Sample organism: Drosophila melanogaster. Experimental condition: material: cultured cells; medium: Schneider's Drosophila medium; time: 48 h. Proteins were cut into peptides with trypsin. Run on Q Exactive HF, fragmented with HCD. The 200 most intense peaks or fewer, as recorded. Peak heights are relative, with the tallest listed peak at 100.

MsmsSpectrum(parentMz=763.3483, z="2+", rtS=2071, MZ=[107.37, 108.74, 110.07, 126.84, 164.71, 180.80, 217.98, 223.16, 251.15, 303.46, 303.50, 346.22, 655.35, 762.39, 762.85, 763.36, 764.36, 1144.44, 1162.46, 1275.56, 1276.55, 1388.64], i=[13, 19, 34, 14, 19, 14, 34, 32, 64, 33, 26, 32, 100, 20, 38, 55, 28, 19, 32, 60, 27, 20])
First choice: HLLFEADADHDDK
Reliability: 90%
PTMs: none | Chemical formula: C66H96N18O24 | Monoisotopic mass: 1524.6845 Da | Precursor error: -1.6 ppm | Matched intensity: 40% | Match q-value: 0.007 | Species: Drosophila melanogaster | Observed mass: 1524.682 Da | Residues the ladder does not order: F4-K13
Assigned peaks: 110.07 immonium H, 223.16 a(2), 251.15 b(2), 346.22 b(3)-18, 1144.44 y(10)-18, 1162.46 y(10), 1275.56 y(11), 1388.64 y(12)